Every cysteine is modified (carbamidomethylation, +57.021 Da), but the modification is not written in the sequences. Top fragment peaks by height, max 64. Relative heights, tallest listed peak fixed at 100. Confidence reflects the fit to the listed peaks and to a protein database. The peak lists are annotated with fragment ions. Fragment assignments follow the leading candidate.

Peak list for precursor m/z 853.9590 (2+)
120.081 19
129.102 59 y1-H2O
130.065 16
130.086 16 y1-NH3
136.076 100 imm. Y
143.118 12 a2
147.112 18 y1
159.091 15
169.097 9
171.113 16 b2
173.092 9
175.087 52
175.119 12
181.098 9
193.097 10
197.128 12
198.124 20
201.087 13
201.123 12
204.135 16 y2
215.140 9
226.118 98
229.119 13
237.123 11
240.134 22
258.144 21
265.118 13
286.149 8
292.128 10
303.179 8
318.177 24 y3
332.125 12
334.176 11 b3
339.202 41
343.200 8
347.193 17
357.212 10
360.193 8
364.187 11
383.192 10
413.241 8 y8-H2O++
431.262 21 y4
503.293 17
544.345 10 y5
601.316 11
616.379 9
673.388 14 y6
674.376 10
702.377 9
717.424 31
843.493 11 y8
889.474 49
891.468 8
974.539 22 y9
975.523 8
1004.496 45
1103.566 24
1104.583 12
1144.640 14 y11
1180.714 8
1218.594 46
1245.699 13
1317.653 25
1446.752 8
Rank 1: LGYQTGLMAVEIINGK
Chance of being right: 0.99
PTMs: none; Chemical formula: C76H127N19O23S; Theoretical neutral mass: 1705.9073 Da; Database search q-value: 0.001; Precursor neutral mass: 1705.903 Da; Order not shown by the fragments: L1-G2, Q4-T5, G6-L7, A9-V10

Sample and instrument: Cell pellets lysed by bead beating in TEAB/NaDOC/B-PER, TCA precipitation, reduction, alkylation, trypsin digestion, HLB SPE; nanoLC C18 (EASY-nLC 1200) with Q Exactive Plus Orbitrap, DDA top 10, label-free quantification. Recorded for this sample: organism: Clostridium kluyveri-dominated enrichment culture; material: cell pellet; medium: mineral medium. The protein sample was treated with trypsin for digestion. Fragmentation type: HCD.